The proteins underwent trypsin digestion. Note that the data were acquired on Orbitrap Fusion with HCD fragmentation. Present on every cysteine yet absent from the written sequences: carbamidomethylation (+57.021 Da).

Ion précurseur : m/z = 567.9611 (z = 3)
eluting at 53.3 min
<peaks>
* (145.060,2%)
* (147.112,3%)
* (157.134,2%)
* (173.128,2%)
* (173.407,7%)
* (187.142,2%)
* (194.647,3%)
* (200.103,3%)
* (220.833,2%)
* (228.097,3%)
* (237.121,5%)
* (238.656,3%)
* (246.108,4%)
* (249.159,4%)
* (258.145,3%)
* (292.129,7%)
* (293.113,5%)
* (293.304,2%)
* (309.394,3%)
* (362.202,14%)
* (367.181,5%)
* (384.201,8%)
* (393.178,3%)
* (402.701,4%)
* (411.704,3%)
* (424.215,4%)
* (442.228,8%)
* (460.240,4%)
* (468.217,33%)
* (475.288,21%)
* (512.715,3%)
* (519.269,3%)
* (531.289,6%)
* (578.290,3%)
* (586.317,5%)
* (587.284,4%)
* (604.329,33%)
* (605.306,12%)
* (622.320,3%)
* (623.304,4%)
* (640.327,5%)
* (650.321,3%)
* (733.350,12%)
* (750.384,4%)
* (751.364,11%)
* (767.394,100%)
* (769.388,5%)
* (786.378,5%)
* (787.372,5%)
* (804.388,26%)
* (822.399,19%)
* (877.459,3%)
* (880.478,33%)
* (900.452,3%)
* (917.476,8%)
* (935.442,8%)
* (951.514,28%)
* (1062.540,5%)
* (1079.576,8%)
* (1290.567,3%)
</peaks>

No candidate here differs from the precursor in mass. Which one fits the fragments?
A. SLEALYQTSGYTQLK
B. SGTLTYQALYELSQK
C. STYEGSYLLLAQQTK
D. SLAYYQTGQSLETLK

Chosen: B (SGTLTYQALYELSQK). The b and y ions that match come to 1 for A, 15 for B, 1 for C and 1 for D.

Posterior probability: 0.99
Peak annotations: 767.39: y(6), 880.48: y(7), 604.33: y(5), 951.51: y(8), 804.39: b(8)-H2O, 475.29: y(4), 822.40: b(8), 362.20: y(3), 733.35: b(7)-H2O, 751.36: b(7), 384.20: y(6)++, 917.48: b(9)-H2O, 1079.58: y(9), 442.23: b(5)-H2O, 292.13: int. YQ, 531.29: y(9)-H2O++, 586.32: y(5)-H2O, 1062.54: y(9)-NH3, 293.11: int. YE, 460.24: b(5), 623.30: b(6), 246.11: b(3), 393.18: int. TYQ, 147.11: y(1), 258.15: y(2)-NH3, 228.10: b(3)-H2O, 200.10: int. QA, 145.06: b(2)